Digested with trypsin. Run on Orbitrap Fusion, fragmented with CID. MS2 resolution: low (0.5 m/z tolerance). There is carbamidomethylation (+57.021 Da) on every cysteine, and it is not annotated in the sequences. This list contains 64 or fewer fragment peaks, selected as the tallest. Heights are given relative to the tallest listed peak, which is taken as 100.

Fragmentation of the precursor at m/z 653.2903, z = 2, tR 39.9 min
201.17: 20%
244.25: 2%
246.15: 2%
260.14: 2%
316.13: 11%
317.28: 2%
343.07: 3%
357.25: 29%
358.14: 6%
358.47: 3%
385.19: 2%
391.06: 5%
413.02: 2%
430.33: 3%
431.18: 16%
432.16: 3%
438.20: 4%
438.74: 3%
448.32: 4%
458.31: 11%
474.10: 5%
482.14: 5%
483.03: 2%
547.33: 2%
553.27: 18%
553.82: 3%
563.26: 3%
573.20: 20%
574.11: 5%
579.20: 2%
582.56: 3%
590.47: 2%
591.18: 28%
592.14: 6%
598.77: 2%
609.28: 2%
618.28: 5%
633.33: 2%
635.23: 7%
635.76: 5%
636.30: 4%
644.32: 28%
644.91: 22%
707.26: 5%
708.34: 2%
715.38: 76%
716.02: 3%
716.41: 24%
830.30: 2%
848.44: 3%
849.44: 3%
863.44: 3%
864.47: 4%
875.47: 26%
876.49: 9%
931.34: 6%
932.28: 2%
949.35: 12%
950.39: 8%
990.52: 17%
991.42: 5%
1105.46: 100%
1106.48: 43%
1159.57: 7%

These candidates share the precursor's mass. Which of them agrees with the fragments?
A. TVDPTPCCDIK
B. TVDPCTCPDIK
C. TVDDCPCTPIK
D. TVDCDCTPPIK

Best fit: C
Per candidate, the matched b and y ions number 9 for A, 10 for B, 17 for C and 13 for D.

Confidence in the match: 0.99
Fragment assignments: 201.17: b2 | 260.14: y2 | 316.13: b3 | 357.25: y3 | 358.14: y3 M+1 | 431.18: b4 | 432.16: b4 M+1 | 438.20: y7++ | 458.31: y4 | 553.27: y9++ | 563.26: a5 | 573.20: b5-H2O | 574.11: b5-H2O M+1 | 591.18: b5 | 592.14: b5 M+1 | 618.28: y5 | 644.32: prec-H2O++ | 715.38: y6 | 830.30: b7-H2O | 848.44: b7 | 875.47: y7 | 876.49: y7 M+1 | 931.34: b8-H2O | 932.28: b8-H2O M+1 | 949.35: b8 | 950.39: b8 M+1 | 990.52: y8 | 991.42: y8 M+1 | 1105.46: y9 | 1106.48: y9 M+1 | 1159.57: b10